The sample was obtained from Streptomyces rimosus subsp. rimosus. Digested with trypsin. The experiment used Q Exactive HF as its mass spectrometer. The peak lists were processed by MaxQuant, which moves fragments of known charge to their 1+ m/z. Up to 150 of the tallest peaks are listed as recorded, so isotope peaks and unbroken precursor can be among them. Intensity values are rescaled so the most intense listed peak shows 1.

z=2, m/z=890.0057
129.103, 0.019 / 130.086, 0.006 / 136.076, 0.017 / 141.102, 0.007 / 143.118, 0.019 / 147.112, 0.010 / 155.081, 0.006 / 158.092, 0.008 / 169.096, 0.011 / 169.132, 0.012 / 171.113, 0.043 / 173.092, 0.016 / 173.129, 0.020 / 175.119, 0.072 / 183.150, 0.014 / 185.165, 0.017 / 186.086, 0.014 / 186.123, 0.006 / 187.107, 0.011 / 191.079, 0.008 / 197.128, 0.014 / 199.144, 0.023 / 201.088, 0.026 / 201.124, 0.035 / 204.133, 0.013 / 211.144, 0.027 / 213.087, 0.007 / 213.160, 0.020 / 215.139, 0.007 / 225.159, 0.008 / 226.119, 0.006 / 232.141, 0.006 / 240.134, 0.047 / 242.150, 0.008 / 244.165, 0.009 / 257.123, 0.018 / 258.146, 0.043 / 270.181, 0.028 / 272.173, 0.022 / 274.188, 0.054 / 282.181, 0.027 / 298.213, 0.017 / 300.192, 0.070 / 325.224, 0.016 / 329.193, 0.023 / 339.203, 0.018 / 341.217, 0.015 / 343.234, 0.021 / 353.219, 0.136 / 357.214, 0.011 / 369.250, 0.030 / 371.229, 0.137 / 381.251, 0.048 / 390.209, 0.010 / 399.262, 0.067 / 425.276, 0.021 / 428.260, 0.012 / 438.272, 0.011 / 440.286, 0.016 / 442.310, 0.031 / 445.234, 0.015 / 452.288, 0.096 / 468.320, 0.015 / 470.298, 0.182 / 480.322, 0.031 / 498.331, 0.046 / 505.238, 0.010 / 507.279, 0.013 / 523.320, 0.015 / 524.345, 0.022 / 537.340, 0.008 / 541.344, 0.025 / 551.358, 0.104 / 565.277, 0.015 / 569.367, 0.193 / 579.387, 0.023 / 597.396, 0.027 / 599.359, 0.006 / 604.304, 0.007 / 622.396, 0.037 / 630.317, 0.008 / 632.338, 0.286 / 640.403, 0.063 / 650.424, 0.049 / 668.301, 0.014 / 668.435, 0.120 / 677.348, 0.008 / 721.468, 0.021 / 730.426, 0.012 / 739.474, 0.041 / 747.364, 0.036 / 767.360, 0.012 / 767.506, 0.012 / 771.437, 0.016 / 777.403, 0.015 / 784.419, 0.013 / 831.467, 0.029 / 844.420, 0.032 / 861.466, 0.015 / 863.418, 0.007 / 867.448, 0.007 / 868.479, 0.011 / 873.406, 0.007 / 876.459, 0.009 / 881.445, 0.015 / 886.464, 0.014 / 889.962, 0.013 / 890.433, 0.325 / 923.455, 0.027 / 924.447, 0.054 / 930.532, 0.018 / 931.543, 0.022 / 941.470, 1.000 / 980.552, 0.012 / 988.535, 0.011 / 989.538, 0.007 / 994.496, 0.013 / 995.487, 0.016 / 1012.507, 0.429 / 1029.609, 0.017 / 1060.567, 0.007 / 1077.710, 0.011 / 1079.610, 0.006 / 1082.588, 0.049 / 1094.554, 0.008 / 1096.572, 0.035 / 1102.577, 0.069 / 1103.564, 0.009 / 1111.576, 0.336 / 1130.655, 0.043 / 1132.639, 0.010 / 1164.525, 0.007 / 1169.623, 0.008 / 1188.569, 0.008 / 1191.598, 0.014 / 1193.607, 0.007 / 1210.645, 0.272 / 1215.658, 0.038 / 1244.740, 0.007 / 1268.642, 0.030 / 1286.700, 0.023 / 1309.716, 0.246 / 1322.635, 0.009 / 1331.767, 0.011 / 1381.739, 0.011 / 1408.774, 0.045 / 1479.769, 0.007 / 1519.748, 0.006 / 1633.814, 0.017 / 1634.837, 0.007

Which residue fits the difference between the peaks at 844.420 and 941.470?
gap=97.050; residue=proline (P); residue mass=97.053

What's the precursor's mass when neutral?
It is 1777.997 Da, since (m/z − 1.00728) × 2 gives that value.

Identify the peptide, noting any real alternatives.
AVSLVVVVAPPDGATEVR (confidence 99%)

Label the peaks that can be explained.
141.102 internal AP-28; 143.118 a2; 155.081 internal AT-18; 158.092 y1-17; 169.096 internal AP; 171.113 b2; 173.092 internal AT; 173.129 internal SL-28; 175.119 y1; 185.165 internal LV-28; 187.107 internal VS; 199.144 internal VV; 201.124 internal SL; 213.087 internal PD; 213.160 internal LV; 240.134 b3-18; 258.146 b3; 270.181 internal VVA; 274.188 y2; 282.181 internal VSL-18; 298.213 internal VVV; 300.192 internal VSL; 343.234 a4; 353.219 b4-18; 369.250 internal VVVA; 371.229 b4; 399.262 internal VSLV; 452.288 b5-18; 470.298 b5; 551.358 b6-18; 569.367 b6; 632.338 y6; 650.424 b7-18; 668.435 b7; 747.364 y7; 767.506 b8; 844.420 y8; 923.455 y9-18; 924.447 y9-17; 941.470 y9; 994.496 y10-18; 995.487 y10-17; 1012.507 y10; 1094.554 y11-17; 1111.576 y11; 1210.645 y12; 1309.716 y13; 1408.774 y14

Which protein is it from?
2-C-methyl-D-erythritol 4-phosphate cytidylyltransferase (ispD, A0ABY3Z1L4), residues 61 to 78.